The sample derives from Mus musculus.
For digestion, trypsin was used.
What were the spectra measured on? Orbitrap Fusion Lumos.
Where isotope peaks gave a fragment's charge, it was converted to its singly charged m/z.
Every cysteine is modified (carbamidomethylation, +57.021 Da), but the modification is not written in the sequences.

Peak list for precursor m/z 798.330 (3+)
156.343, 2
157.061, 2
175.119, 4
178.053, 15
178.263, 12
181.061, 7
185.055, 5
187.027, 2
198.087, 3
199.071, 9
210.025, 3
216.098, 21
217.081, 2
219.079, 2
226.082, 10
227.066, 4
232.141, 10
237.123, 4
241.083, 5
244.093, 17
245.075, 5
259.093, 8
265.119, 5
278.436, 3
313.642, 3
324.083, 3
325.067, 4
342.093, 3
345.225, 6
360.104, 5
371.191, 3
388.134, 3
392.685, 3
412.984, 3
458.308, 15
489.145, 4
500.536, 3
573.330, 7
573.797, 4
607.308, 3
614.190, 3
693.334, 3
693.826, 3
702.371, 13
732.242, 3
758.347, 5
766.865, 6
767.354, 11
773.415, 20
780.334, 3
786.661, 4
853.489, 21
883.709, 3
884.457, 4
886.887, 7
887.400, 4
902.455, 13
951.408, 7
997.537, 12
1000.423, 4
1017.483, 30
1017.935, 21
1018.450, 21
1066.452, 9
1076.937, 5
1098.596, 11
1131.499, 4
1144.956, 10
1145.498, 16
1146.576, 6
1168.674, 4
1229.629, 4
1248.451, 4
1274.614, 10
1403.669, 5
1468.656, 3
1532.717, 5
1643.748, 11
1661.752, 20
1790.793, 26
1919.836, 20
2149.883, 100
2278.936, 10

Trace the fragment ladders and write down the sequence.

Neutral precursor mass: 2391.968 Da, from m/z 798.330 at charge 3+.

y-ion series, C-terminus onward, starting at 19.018 (water plus a proton):
y1 175.119: +156.101 = R
y2 232.141: +57.022 = G
y3 345.225: +113.084 = L/I
y4 458.308: +113.083 = L/I
y5 573.330: +115.022 = D
y6 702.371: +129.041 = E
y7 773.415: +71.044 = A
y8 902.455: +129.040 = E
y9 1017.483: +115.028 = D
y11 1274.614: +257.131 = possibly A + W, or E + K, or R + T (order not shown)
y12 1403.669: +129.055 = E
y13 1532.717: +129.048 = E
y14 1661.752: +129.035 = E
y15 1790.793: +129.041 = E
y16 1919.836: +129.043 = E
y18 2149.883: +230.047 = perhaps D + D
y19 2278.936: +129.053 = E
Intact peptide (MH+) less the final y ion: 114.04 = N

Putting the steps together: NE<230.047>EEEEE<257.131>DEAEDLLGR. This is not a full sequence. I and L are not distinguished.

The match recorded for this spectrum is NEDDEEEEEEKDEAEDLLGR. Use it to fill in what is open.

230.047: DD, 230.054 by calculation
257.131: EK, 257.138 by calculation
Whole peptide: calculated 2391.967 Da, measured 2391.968.

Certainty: firm
Fragment annotation: y1 175.119, a2 216.098, internal ED-CO 217.081, b2-H2O 226.082, b2-NH3 227.066, y2 232.141, internal EE-H2O 241.083, b2 244.093, internal ED 245.075, internal EE 259.093, b3-NH3 342.093, y3 345.225, internal EDD 360.104, internal EEE 388.134, y4 458.308, internal EDDE 489.145, y5 573.330, y12-H2O^2 693.334, y12-NH3^2 693.826, y6 702.371, y13-NH3^2 758.347, y13^2 766.865, y7 773.415, y8-H2O 884.457, y15-H2O^2 886.887, y8 902.455, y16-H2O^2 951.408, y9 1017.483, y17^2 1017.935, y18-H2O^2 1066.452, y11 1274.614, y12 1403.669, y13 1532.717, y14-H2O 1643.748, y14 1661.752, y15 1790.793, y16 1919.836, y18 2149.883, y19 2278.936